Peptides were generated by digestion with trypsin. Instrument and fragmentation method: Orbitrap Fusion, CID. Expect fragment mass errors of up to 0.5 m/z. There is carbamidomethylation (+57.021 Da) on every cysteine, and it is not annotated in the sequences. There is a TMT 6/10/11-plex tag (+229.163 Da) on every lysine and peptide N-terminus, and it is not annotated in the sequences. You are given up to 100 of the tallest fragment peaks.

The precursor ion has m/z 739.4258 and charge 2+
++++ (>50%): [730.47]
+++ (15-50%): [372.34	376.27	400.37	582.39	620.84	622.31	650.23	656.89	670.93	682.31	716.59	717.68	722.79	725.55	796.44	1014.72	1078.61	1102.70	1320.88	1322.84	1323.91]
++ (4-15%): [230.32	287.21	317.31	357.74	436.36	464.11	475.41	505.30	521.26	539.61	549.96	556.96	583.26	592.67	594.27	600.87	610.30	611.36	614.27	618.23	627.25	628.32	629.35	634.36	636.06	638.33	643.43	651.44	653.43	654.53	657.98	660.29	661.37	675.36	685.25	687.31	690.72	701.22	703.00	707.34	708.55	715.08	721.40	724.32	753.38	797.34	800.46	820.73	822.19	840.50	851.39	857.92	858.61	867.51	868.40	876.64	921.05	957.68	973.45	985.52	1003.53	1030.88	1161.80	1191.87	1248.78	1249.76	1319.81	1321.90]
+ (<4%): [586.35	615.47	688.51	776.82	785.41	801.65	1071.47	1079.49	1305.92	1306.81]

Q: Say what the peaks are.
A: 376.27 [y1]; 475.41 [y2]; 638.33 [y3]; 725.55 [y4]; 796.44 [y5]; 867.51 [y6]; 1014.72 [y7]; 1161.80 [y8]; 317.31 [b1]; 464.11 [b2]; 611.36 [b3]; 682.31 [b4]; 753.38 [b5]; 840.50 [b6]; 1003.53 [b7]; 1102.70 [b8]; 707.34 [y4-H2O]; 985.52 [b7-H2O]; 436.36 [a2]; 730.47 [p-H2O^2]; 797.34 [y5 isotope]; 868.40 [y6 isotope]

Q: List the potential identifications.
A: SFFAASYVK
Confidence: 0.99

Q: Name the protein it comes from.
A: folate gamma-glutamyl hydrolase (PAPYR_10533, A0ABQ8U8L5), residues 43 to 51.